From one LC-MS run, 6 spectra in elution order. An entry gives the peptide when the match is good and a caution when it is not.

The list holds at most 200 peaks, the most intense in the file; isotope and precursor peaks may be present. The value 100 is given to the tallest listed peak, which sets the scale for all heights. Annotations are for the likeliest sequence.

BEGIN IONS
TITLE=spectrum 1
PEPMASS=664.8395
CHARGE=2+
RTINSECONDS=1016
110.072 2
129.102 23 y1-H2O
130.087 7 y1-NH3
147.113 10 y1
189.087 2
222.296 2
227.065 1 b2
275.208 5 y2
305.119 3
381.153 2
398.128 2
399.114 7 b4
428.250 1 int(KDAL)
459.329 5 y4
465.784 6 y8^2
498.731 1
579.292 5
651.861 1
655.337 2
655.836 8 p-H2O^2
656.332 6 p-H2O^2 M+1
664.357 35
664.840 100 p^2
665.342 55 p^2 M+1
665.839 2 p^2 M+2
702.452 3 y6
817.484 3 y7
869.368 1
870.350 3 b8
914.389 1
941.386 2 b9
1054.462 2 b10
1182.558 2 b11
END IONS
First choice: EN[Ammonia-loss]GDIDKDALKK - 0.70

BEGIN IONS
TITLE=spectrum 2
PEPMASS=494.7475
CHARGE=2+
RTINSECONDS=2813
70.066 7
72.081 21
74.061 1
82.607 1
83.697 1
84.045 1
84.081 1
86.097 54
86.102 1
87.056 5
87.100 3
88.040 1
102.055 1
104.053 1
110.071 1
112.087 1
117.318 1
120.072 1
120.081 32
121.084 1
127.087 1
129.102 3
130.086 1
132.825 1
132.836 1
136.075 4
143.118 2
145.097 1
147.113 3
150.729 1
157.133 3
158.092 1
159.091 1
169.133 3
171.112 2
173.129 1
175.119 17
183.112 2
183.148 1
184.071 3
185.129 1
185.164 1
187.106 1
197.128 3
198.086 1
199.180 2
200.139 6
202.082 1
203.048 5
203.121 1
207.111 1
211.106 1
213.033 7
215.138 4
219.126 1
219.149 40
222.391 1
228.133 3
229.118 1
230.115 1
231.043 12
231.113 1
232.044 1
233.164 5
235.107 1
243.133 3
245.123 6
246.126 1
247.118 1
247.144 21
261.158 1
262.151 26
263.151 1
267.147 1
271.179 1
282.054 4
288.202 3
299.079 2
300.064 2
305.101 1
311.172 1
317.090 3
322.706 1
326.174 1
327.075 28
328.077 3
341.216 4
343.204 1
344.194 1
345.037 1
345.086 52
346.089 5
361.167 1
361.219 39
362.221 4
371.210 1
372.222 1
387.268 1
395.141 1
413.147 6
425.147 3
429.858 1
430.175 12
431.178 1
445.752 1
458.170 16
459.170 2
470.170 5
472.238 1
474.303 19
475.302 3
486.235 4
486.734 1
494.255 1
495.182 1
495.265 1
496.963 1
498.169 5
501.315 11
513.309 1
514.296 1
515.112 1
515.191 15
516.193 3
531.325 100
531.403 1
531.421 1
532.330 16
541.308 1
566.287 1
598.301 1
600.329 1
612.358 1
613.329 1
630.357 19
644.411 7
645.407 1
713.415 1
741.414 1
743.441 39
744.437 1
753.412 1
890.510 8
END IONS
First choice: not identified

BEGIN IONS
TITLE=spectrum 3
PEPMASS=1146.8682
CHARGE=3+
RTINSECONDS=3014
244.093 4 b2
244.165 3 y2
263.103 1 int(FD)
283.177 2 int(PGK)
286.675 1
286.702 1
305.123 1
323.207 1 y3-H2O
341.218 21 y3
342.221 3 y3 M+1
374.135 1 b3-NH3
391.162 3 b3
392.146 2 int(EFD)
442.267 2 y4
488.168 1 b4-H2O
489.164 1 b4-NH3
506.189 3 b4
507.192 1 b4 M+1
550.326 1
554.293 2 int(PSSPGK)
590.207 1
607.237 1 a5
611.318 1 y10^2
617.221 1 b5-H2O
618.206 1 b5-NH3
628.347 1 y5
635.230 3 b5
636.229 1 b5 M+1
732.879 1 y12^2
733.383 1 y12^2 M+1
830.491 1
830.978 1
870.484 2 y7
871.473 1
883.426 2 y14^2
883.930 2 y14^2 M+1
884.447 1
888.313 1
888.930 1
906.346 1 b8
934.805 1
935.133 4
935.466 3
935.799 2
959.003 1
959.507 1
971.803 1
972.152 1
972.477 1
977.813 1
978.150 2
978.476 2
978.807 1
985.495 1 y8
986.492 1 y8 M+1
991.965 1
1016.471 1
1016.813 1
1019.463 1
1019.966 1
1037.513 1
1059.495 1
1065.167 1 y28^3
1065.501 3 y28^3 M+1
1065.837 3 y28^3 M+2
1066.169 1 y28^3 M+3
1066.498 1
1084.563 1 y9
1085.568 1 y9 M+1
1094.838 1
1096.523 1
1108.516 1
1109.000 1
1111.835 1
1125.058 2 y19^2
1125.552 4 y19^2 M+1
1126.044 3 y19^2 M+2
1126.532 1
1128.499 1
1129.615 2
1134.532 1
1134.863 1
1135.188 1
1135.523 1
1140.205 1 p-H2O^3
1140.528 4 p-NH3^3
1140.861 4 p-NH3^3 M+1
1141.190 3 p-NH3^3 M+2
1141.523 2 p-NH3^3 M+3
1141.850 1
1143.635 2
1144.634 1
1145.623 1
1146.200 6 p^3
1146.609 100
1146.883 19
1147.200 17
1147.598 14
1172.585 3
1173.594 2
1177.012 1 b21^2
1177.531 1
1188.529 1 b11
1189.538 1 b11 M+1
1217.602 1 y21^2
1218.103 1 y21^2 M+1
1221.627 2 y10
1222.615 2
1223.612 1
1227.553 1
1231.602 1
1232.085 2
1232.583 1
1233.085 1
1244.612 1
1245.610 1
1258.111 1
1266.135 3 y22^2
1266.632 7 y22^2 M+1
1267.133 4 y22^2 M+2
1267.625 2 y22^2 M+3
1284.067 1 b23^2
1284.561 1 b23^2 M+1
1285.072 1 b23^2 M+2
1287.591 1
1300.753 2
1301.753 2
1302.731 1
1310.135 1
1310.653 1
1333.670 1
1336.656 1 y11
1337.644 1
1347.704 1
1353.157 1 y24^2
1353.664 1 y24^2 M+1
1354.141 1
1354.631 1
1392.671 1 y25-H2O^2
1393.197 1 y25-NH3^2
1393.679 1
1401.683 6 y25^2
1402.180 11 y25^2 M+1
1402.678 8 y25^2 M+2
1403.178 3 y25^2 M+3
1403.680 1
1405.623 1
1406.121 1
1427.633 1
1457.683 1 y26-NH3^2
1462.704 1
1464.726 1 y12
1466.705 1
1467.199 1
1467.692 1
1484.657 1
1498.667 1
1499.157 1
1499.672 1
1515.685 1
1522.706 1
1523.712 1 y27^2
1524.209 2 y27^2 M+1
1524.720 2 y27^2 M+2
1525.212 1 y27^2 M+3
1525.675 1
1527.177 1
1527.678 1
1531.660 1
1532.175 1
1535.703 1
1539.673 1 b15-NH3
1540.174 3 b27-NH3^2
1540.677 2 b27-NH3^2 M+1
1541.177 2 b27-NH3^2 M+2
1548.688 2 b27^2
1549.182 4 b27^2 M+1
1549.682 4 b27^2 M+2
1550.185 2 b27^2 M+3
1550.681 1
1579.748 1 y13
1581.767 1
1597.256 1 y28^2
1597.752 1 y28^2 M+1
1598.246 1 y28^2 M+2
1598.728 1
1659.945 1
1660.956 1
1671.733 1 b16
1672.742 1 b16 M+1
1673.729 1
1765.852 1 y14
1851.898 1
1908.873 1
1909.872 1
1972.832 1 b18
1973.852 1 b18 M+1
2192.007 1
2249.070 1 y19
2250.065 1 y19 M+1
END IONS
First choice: NEFDEPSSPGKPAVTDWDKDHVDLEWTPPK via the M+2 peak - 0.99

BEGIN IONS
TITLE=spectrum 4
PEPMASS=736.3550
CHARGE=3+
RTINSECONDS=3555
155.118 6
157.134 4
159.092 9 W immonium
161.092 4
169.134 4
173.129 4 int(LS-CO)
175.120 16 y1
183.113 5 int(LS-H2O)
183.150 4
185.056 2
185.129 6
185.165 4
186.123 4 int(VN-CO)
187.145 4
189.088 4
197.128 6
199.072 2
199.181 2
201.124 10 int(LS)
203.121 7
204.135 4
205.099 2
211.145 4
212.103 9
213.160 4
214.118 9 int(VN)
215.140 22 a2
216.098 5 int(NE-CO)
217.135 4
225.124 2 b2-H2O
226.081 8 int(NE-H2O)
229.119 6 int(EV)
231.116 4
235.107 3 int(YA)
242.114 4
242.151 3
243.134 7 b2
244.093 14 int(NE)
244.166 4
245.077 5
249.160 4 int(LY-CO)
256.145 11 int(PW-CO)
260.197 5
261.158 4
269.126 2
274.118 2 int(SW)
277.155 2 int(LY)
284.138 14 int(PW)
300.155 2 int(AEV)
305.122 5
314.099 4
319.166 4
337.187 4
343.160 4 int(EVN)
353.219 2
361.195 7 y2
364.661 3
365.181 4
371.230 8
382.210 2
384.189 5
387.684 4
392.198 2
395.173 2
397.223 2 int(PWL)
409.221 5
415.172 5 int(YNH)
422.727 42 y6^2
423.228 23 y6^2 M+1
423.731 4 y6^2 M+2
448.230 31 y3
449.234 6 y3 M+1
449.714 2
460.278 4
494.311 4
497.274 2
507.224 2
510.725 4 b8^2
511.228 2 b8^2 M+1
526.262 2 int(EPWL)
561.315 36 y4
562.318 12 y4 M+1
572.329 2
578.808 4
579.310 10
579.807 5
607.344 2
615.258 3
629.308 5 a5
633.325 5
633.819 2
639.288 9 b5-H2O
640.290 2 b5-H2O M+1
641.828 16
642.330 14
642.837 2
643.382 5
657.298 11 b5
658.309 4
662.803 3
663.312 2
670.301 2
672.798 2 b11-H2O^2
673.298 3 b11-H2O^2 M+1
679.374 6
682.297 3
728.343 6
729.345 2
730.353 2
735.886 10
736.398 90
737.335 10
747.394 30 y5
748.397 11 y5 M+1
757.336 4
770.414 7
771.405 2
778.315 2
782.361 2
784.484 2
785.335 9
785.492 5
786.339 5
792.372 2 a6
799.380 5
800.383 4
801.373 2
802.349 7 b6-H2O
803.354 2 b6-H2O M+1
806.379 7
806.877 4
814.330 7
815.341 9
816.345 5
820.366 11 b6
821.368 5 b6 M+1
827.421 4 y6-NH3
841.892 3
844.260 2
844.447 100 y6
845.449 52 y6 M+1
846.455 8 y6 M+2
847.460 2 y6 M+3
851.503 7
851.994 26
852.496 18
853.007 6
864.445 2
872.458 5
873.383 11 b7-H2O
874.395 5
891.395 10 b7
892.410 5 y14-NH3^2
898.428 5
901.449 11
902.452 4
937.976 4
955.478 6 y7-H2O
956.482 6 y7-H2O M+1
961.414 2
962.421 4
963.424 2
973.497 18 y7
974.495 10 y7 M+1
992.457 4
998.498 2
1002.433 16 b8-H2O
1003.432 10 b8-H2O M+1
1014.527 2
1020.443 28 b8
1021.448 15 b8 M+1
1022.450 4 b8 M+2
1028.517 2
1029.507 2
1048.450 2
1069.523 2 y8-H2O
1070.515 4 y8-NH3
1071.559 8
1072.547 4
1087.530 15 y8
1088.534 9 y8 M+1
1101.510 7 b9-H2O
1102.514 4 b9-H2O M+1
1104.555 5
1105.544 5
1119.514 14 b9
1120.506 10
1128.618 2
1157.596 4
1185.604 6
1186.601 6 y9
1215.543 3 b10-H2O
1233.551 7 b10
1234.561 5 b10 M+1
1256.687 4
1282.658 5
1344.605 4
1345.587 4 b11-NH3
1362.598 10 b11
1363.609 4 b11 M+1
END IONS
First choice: ELYNHYAEVNEPWLSWR via the M+1 peak - 0.99

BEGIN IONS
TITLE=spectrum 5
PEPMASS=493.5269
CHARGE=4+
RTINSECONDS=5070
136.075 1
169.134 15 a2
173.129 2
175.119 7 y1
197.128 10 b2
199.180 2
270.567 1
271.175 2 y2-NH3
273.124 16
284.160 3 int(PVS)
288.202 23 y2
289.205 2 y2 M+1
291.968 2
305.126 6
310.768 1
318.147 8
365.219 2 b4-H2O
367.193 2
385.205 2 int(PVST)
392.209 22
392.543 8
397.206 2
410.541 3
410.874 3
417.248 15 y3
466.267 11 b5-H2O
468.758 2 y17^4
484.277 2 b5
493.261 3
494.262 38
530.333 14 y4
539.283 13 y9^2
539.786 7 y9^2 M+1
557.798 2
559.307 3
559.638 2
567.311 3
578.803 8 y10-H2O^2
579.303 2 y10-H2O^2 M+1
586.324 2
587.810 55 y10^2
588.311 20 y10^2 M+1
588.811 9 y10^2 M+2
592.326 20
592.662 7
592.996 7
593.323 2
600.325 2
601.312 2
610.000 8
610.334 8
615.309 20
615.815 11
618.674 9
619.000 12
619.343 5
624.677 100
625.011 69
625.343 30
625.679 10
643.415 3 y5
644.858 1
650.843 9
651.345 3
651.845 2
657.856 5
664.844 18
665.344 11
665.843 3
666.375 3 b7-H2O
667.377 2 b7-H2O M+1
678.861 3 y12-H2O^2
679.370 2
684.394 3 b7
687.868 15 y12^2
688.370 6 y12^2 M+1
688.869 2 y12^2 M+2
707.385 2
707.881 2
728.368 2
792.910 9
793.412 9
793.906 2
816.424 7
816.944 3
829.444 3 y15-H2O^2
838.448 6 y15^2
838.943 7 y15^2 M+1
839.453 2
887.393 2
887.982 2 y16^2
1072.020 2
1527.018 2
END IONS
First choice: VPVSTISIPPLGEILELR, carrying a calcium ion in place of two protons (+37.947 Da) at an undetermined site - 0.90

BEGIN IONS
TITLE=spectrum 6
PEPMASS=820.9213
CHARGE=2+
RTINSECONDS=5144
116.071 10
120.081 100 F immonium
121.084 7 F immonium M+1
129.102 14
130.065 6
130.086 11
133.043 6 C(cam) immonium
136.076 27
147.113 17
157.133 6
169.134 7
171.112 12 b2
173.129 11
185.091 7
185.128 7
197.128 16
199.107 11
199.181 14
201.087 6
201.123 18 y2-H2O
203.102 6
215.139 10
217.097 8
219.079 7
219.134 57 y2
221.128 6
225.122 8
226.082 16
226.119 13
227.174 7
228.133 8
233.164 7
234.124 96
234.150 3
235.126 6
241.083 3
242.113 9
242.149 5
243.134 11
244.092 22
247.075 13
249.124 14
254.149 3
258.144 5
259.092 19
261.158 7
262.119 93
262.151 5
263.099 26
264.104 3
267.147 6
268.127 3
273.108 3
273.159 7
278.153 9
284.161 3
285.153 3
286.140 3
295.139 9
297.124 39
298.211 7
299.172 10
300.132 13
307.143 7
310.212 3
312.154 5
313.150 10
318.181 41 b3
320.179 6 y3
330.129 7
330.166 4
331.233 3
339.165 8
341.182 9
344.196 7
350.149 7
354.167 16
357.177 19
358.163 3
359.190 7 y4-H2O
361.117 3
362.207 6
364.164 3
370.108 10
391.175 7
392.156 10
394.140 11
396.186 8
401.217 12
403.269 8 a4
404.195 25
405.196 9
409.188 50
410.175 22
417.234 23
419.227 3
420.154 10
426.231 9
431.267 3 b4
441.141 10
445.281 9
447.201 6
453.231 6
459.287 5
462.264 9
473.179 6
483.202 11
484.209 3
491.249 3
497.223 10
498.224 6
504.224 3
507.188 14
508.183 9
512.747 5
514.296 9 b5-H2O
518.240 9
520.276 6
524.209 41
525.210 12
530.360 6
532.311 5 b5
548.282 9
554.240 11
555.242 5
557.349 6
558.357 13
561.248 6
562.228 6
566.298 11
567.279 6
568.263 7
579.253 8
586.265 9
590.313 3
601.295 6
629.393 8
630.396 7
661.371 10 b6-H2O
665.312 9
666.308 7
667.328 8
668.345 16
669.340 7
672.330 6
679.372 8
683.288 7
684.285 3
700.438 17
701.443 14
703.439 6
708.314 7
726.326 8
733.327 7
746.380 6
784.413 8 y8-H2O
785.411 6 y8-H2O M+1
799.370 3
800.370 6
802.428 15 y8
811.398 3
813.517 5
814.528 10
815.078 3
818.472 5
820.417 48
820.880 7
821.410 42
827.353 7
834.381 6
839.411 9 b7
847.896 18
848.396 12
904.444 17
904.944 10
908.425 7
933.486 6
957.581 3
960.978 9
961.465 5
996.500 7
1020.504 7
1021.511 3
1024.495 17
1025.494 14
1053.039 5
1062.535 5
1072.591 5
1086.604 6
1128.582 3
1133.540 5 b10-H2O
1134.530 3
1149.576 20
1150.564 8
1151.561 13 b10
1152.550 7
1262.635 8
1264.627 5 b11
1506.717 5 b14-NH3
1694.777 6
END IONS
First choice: LGFLTFC[Carbamidomethyl]PTNLGTTV - 0.90

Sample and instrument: Organism of origin: Psylliodes chrysocephalus. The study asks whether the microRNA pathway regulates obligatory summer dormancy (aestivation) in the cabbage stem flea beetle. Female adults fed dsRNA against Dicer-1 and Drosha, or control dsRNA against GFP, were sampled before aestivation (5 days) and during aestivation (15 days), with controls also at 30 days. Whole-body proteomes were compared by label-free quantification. Experimental condition: material: whole body, adult females (pool of 4). Protease used: trypsin. Acquisition details: instrument Q Exactive, fragmentation HCD.